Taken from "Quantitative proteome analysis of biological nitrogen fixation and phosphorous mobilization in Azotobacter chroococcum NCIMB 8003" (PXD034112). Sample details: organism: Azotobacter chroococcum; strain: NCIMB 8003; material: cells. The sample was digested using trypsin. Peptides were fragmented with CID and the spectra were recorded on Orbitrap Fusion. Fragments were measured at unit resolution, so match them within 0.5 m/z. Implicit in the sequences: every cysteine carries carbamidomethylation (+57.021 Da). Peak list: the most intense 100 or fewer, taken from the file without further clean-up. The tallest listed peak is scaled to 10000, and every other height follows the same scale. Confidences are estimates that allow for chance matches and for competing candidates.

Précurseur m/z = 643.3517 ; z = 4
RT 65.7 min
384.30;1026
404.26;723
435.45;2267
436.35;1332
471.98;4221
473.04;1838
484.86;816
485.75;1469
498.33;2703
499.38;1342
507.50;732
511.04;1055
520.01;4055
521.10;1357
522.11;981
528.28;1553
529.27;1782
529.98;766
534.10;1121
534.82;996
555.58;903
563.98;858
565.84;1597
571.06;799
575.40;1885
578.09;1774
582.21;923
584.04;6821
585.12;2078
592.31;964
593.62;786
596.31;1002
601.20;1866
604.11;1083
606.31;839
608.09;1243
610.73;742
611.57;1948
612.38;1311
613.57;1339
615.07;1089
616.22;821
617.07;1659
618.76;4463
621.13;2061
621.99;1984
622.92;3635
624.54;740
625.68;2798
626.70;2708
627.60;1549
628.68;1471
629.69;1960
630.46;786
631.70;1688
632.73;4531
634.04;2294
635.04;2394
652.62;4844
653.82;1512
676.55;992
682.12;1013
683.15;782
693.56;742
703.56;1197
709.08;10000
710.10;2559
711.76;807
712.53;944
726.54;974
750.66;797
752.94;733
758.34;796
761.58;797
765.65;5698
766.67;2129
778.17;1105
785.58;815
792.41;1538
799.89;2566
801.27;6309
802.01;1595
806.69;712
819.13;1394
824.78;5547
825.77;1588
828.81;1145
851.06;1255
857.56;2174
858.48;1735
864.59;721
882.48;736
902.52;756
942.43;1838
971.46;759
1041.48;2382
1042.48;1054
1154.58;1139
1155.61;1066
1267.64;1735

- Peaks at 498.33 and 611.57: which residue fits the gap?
  Observed 113.24, residue mass 113.08, matched to leucine or isoleucine (L/I).

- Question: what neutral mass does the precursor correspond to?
  Mass (neutral) 2569.378 Da, computed as (m/z − 1.00728) × 4.

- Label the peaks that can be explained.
  498.33  y4
611.57  y5 +I
520.01  y9^2
584.04  y10^2 +Q
652.62  y11^2 +H
709.08  y12^2 +L
765.65  y13^2 +L
801.27  y14^2 +A
824.78  y21^3
485.75  b8^2
1041.48  b9 +A
1154.58  b10 +L
578.09  b10^2
1267.64  b11 +L
902.52  b16^2
971.46  b17-H2O^2
384.30  y6^2 or y3-NH3
857.56  y15^2 or b7
1042.48  b9+i

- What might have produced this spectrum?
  {"VPDREEMLALLHQAAERIPPER": "99%"}

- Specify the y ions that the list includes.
  y4, y5, y9, y10, y11, y12, y13, y14 and y21.

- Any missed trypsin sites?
  2 altogether: after R4 and R17.

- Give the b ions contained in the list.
  b8, b9, b10, b11 and b16.

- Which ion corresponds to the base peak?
  The peak at m/z 709.08 is the ion y12^2, which here means the last 12 residues (LHQAAERIPPER), charge 2+.